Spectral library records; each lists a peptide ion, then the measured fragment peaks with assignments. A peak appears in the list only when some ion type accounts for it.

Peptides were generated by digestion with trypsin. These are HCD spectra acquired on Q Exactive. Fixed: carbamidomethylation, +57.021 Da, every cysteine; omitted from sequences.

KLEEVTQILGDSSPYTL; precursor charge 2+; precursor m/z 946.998
493.267: 100 (y4+)
261.124: 61 (PY internal)
941.532: 59 (b8+)
1400.731: 52 (b13+)
233.128: 50 (PY-CO internal)
233.151: 46 (y2+)
1054.624: 45 (b9+)
362.173: 45 (PYT internal)
136.076: 37 (immonium Y)
475.258: 35 (y4-H2O+)
828.453: 30 (b7+)
1383.721: 28 (b13-NH3+)
1382.716: 26 (b13-H2O+)
599.342: 23 (b5+)
952.458: 21 (y9+)
1226.650: 20 (b11+)
580.292: 19 (y5+)
201.124: 17 (VT internal)
344.161: 16 (PYT-H2O internal)
101.071: 15 (immonium Q)
215.140: 14 (y2-H2O+)
Certainty: firm, 99%

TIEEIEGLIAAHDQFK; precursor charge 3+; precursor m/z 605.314
187.144: 100 (a2+)
215.139: 25 (b2+)
120.081: 23 (immonium F)
816.401: 21 (y7+)
929.482: 19 (y8+)
259.093: 19 (EE internal)
110.072: 18 (immonium H)
101.072: 13 (immonium Q)
1099.587: 13 (y10+)
745.360: 10 (y6+)
674.333: 10 (y5+)
129.103: 9 (y1-H2O+)
326.171: 9 (b3-H2O+)
243.134: 9 (IE internal)
1228.631: 8 (y11+)
300.156: 7 (IEG internal)
130.087: 7 (y1-NH3+)
147.113: 7 (y1+)
800.403: 7 (y14++)
537.274: 6 (y4+)
671.355: 6 (y12++)
102.055: 6 (immonium E)
Certainty: firm, 99%